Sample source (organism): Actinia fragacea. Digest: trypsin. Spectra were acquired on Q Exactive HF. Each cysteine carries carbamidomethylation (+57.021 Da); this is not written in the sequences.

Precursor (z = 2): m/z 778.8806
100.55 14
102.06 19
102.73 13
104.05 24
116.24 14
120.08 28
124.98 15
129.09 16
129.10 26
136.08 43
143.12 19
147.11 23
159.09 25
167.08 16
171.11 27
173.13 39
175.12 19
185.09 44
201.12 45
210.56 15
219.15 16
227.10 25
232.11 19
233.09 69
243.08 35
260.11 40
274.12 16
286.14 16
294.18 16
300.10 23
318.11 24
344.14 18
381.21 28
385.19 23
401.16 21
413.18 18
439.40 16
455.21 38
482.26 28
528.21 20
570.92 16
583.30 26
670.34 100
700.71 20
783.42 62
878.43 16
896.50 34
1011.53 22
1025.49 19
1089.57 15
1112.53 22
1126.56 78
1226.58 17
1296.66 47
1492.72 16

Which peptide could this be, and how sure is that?
EMGLDDLLSTTSFK
How sure: almost certain

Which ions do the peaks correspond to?
147.11 y1, 294.18 y2, 381.21 y3, 482.26 y4, 583.30 y5, 670.34 y6, 783.42 y7, 896.50 y8, 1011.53 y9, 1126.56 y10, 1296.66 y12, 318.11 b3, 129.10 y1-H2O, 243.08 b2-H2O, 300.10 b3-H2O, 413.18 b4-H2O, 528.21 b5-H2O, 102.06 a1, 233.09 a2, 143.12 int GL-CO, 171.11 int GL, 173.13 int LS-CO, 201.12 int LS, 286.14 int GLD, 344.14 int LDD, 104.05 imm M, 120.08 imm F

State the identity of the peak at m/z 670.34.
m/z 670.34: y6, the last 6 residues (STTSFK), charge 1+.

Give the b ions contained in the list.
b3.

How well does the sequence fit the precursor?
The theoretical value, m/z 778.8793, yields a relative error of +1.7 ppm.